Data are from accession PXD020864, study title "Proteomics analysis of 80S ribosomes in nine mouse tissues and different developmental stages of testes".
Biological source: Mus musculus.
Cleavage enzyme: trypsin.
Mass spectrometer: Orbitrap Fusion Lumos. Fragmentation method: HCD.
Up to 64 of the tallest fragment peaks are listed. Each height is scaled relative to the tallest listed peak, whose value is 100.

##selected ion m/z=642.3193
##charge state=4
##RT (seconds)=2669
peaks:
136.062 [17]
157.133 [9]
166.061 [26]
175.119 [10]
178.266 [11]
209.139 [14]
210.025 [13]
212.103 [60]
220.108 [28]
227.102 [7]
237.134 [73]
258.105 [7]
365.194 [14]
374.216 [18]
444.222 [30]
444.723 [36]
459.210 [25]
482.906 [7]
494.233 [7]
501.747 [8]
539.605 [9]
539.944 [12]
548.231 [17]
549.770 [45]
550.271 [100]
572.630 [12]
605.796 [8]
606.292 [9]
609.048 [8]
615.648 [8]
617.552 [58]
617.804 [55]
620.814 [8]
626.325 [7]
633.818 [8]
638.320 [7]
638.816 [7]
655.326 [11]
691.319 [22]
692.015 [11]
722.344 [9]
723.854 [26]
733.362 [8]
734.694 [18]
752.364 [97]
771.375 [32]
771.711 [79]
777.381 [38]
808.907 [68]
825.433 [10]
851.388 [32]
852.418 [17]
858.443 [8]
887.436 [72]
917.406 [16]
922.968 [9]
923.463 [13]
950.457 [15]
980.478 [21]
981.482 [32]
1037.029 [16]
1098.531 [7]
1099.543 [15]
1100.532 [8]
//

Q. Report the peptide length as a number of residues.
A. It contains 22 residues.

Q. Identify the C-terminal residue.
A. Arginine, symbol R.

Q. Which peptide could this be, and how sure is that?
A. VHQEIDEVIGHVRHPEMADQAR
Chance of being right: 99%
Could also be: none in contention

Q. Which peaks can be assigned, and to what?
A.
752.364 → y13^2+
237.134 → b2
808.907 → y14^2+
617.552 → y21^4+
617.804 → y21^4+ iso1
777.381 → y20^3+
851.388 → b7
723.854 → y12^2+
459.210 → y8^2+
691.319 → y6
980.478 → y17^2+
374.216 → y3
734.694 → y19^3+
917.406 → y8
1037.029 → y18^2+
950.457 → b8
365.194 → b3
209.139 → a2
923.463 → y16^2+ iso1
572.630 → y15^3+
539.944 → y14^3+ iso1
655.326 → y11^2+
175.119 → y1
825.433 → b14^2+
722.344 → b6
606.292 → y10^2+ iso1
922.968 → y16^2+
539.605 → y14^3+
615.648 → y16^3+
858.443 → y15^2+
605.796 → y10^2+
482.906 → y12^3+
227.102 → internal PE
494.233 → b4